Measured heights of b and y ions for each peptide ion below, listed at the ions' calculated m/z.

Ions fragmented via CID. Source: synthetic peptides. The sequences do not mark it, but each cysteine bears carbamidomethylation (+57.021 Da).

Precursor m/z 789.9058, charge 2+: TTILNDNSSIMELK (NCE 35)
260.197 [8] "y2"; 316.187 [9] "b3"; 389.239 [11] "y3"; 404.218 [2] "y7++"; 429.271 [15] "b4"; 461.239 [3] "y8++"; 518.753 [6] "y9++"; 520.280 [36] "y4"
543.314 [8] "b5"; 575.774 [2] "y10++"; 632.316 [16] "y11++"; 633.364 [11] "y5"; 658.341 [21] "b6"; 688.858 [57] "y12++"; 720.396 [18] "y6"; 739.382 [5] "y13++"
772.384 [52] "b7"; 807.428 [12] "y7"; 859.416 [2] "b8"; 921.471 [24] "y8"; 946.448 [12] "b9"; 1036.498 [36] "y9"; 1059.532 [9] "b10"; 1150.541 [100] "y10"
1190.572 [8] "b11"; 1263.625 [49] "y11"; 1319.615 [12] "b12"; 1376.709 [10] "y12"; 1432.699 [6] "b13"

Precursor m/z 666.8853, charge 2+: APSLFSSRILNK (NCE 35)
256.129 [9] "b3"; 261.156 [24] "y2"; 365.732 [5] "y6++"; 369.213 [11] "b4"; 374.240 [14] "y3"; 409.248 [3] "y7++"; 423.727 [5] "b8++"; 480.269 [5] "b9++"
482.782 [9] "y8++"; 487.324 [15] "y4"; 516.282 [13] "b5"; 536.811 [8] "b10++"; 539.324 [18] "y9++"; 582.840 [41] "y10++"; 593.833 [24] "b11++"; 603.314 [10] "b6"
631.367 [96] "y11++"; 643.425 [14] "y5"; 690.346 [3] "b7"; 730.457 [28] "y6"; 817.489 [92] "y7"; 846.447 [25] "b8"; 959.531 [39] "b9"; 964.557 [100] "y8"
1072.615 [85] "b10"; 1077.641 [15] "y9"; 1164.674 [33] "y10"; 1186.658 [39] "b11"

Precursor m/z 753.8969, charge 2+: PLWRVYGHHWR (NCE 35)
326.700 [14] "b5++"; 361.198 [29] "y2"; 397.223 [14] "b3"; 408.232 [6] "b6++"; 428.204 [3] "y6++"; 436.742 [6] "b7++"; 477.738 [3] "y7++"; 498.257 [40] "y3"
505.272 [9] "b8++"; 553.325 [51] "b4"; 555.789 [20] "y8++"; 573.801 [49] "b9++"; 635.316 [54] "y4"; 648.828 [34] "y9++"; 652.393 [46] "b5"; 666.841 [60] "b10++"
692.338 [80] "y5"; 705.371 [31] "y10++"; 815.456 [20] "b6"; 855.401 [91] "y6"; 872.478 [26] "b7"; 954.469 [100] "y7"; 1009.537 [97] "b8"; 1146.596 [69] "b9"
1296.650 [6] "y9"; 1332.675 [94] "b10"

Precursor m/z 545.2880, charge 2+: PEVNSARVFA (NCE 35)
227.103 [35] "b2"; 237.123 [6] "y2"; 282.169 [1] "y5++"; 326.171 [13] "b3"; 336.192 [2] "y3"; 377.696 [20] "b7++"; 382.706 [1] "y7++"; 427.230 [37] "b8++"
432.240 [5] "y8++"; 440.214 [60] "b4"; 492.293 [59] "y4"; 496.762 [4] "y9++"; 500.764 [43] "b9++"; 527.246 [54] "b5"; 563.330 [15] "y5"; 598.283 [2] "b6"
650.362 [25] "y6"; 754.384 [11] "b7"; 764.405 [100] "y7"; 853.453 [21] "b8"; 863.473 [84] "y8"; 992.516 [11] "y9"

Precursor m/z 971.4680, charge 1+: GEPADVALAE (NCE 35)
355.161 [1] "b4"; 470.188 [4] "b5"; 569.257 [9] "b6"; 640.294 [14] "b7"; 753.378 [76] "b8"; 785.404 [31] "y8"; 824.415 [100] "b9"; 914.447 [2] "y9"

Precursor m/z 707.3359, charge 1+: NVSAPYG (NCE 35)
214.119 [3] "b2"; 239.103 [3] "y2"; 336.155 [100] "y3"; 372.188 [6] "b4"; 407.193 [9] "y4"; 469.241 [2] "b5"; 494.225 [14] "y5"; 632.304 [7] "b6"

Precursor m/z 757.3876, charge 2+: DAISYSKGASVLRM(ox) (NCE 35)
300.155 [9] "b3"; 322.154 [7] "y2"; 387.187 [11] "b4"; 411.703 [1] "b8++"; 435.238 [18] "y3"; 439.250 [6] "y8++"; 482.766 [8] "y9++"; 490.738 [1] "b10++"
534.307 [11] "y4"; 540.272 [1] "b11++"; 550.251 [5] "b5"; 564.298 [20] "y10++"; 596.814 [1] "b12++"; 607.814 [72] "y11++"; 621.339 [35] "y5"; 637.283 [14] "b6"
664.356 [26] "y12++"; 674.865 [49] "b13++"; 692.376 [27] "y6"; 699.874 [87] "y13++"; 749.397 [100] "y7"; 765.378 [3] "b7"; 822.399 [9] "b8"; 877.492 [47] "y8"
893.436 [22] "b9"; 964.524 [87] "y9"; 980.468 [5] "b10"; 1079.537 [6] "b11"; 1127.588 [27] "y10"; 1192.621 [6] "b12"; 1214.620 [41] "y11"; 1327.704 [1] "y12"
1348.722 [3] "b13"

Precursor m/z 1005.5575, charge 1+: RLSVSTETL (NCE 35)
357.224 [2] "b3"; 456.293 [5] "b4"; 543.325 [7] "b5"; 644.373 [9] "b6"; 773.415 [100] "b7"; 849.456 [2] "y8"; 874.463 [44] "b8"